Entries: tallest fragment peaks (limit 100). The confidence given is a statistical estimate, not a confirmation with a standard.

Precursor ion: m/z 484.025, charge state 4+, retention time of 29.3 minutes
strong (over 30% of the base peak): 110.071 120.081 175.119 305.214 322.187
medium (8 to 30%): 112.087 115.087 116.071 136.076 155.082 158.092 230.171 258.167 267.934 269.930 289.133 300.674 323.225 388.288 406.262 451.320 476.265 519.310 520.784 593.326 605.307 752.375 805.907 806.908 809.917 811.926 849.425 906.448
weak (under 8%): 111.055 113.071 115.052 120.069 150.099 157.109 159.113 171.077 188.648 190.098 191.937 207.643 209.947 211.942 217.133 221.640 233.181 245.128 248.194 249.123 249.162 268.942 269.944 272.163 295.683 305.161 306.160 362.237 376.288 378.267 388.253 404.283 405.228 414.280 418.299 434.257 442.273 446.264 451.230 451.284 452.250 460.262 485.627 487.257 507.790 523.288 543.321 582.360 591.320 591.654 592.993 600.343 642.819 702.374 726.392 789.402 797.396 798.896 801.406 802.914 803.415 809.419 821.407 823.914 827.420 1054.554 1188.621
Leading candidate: [TMTpro]-ERESIMK[TMTpro]EFR
Match probability: 0.99
Modifications: a TMTpro tag on the N-terminus and a TMTpro tag on K7; Theoretical neutral mass: 1932.0748 Da; Intensity explained: 31%; Backbone bonds with an ion: 7 of 9; Protein match: Eukaryotic initiation factor 4A-III (EIF4A3, P38919); Residues: 315-324; Taxon: Homo sapiens; Precursor neutral mass: 1932.071 Da; Order not fixed by the main ion series: E3-I5
Assignments:
y1: 175.12
y2: 322.19
cleaved tag: 305.21
immonium F: 120.08
a1: 406.26
y1-NH3: 158.09
immonium R-NH3: 112.09
y2-NH3: 305.16
b4-NH3: 789.40
y3: 451.23
y4++: 442.27
b1: 434.26
y1-H2O: 157.11
y5++: 507.79
b3-NH3: 702.37
b2++: 295.68
b5++: 460.26

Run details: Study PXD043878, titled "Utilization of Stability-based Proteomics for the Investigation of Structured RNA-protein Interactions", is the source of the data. The sample derives from Homo sapiens. The sample: strain: LNCaP; material: nuclear lysate. The protease used was trypsin. Precursors were fragmented using HCD; instrument: Orbitrap Exploris 480.